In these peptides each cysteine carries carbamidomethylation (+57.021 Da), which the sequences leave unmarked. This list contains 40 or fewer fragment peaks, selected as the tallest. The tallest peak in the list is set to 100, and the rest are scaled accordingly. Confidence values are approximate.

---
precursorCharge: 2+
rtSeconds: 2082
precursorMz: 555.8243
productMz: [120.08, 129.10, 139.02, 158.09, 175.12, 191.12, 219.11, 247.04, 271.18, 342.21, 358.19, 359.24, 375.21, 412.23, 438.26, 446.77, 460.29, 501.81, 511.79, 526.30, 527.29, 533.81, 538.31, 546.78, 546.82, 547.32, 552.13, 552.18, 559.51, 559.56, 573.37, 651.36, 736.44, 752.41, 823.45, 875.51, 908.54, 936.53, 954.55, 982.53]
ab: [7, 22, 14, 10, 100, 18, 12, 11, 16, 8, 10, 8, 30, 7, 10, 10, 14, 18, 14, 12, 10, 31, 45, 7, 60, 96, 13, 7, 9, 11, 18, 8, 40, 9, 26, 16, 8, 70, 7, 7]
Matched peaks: 120.08 (Imm-F), 158.09 (y1-NH3), 175.12 (y1), 191.12 (a2), 219.11 (b2), 271.18 (y2-NH3), 342.21 (y3-NH3), 358.19 (b3-NH3), 359.24 (y3), 375.21 (b3), 412.23 (b7++), 438.26 (y7-NH3++), 446.77 (y7++), 460.29 (y4), 511.79 (y8-NH3++), 546.82 (precursor-H2O++), 547.32 (precursor-NH3++), 573.37 (y5), 651.36 (b5), 736.44 (y6), 752.41 (b6), 823.45 (b7), 875.51 (y7-NH3), 908.54 (a8), 936.53 (b8)
Likeliest peptide: AFRYLTALR
Probability correct: 0.99
Other possibilities: none
Mods: none; Calculated mass: 1109.6346 Da; Explained intensity: 74%; Observed mass: 1109.634 Da

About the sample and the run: The sample: run type: standard. The peptide ions were fragmented by HCD. Source: synthetic peptides.